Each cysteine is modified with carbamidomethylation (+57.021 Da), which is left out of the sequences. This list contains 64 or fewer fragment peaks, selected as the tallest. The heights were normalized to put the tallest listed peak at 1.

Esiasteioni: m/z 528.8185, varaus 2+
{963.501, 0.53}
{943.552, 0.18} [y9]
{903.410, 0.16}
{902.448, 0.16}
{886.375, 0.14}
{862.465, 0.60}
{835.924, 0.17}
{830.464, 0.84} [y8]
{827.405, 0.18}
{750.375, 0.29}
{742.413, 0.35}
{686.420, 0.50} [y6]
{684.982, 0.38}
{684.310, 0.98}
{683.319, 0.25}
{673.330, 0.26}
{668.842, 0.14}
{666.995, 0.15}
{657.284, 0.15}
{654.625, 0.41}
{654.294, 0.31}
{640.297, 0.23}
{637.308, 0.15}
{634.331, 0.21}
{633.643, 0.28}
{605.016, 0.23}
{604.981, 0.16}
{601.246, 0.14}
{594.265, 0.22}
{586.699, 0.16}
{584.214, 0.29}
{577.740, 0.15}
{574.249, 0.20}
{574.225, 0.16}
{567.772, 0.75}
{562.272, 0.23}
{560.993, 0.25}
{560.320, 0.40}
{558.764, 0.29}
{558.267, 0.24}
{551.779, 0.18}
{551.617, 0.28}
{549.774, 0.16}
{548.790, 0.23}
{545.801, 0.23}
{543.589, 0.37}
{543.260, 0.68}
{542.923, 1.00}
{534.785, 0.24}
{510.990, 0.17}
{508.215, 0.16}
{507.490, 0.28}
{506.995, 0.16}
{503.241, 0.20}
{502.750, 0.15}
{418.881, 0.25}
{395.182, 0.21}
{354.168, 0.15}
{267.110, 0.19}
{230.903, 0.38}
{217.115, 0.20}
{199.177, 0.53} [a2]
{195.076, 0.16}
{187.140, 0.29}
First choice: IIGSIDTLPK 90%
Error: -0.2 ppm | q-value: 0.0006 | From protein: Tritrans,polycis-undecaprenyl-diphosphate synthase (geranylgeranyl-diphosphate specific) (uppS, A0A1N5SY15) | Location: 123-132 | Protein's organism: Cuniculiplasma divulgatum | Observed mass: 1055.622 Da | Stretches of unproven order: G3-S4, I5-K10

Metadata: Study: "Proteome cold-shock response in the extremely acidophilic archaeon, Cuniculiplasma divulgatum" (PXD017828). The sample was obtained from Cuniculiplasma divulgatum. The sample: strain: S5 (JCM 30642T); material: cells; medium: modified DSMZ medium 88. The digesting enzyme was trypsin.